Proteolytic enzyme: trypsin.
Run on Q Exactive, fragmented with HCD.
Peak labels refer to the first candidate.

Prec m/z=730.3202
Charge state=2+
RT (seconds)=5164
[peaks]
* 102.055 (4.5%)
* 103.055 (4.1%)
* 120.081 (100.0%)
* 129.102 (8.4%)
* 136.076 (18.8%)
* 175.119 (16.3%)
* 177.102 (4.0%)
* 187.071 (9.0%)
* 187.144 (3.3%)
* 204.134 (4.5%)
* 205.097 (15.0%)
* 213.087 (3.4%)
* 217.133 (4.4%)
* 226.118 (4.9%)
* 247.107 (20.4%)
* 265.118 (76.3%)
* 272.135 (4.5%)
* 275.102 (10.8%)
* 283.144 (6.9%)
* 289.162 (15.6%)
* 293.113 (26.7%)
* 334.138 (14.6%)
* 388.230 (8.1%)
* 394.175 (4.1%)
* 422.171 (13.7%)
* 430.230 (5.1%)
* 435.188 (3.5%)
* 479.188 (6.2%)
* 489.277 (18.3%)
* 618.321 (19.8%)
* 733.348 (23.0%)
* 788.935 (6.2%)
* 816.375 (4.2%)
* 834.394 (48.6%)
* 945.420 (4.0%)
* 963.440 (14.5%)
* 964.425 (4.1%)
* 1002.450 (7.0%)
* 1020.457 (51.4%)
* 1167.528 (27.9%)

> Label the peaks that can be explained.
102.055 = a(1) | 120.081 = imm. F | 136.076 = imm. Y | 175.119 = y(1) | 177.102 = FG-CO internal | 187.071 = GE internal | 205.097 = FG internal | 265.118 = a(2) | 272.135 = y(2)-NH3 | 275.102 = b(2)-H2O | 289.162 = y(2) | 293.113 = b(2) | 334.138 = FGE internal | 388.230 = y(3) | 422.171 = b(3)-H2O | 435.188 = FGET internal | 479.188 = b(4)-H2O | 489.277 = y(4) | 618.321 = y(5) | 733.348 = y(6) | 834.394 = y(7) | 945.420 = y(8)-H2O | 963.440 = y(8) | 1002.450 = y(9)-H2O | 1020.457 = y(9) | 1167.528 = y(10)

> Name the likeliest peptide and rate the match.
EYFGETDETVNR (confidence 0.99)

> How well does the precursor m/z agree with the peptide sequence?
-0.3 ppm, based on a calculated m/z of 730.3204.

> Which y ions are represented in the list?
y1, y2, y3, y4, y5, y6, y7, y8, y9 and y10.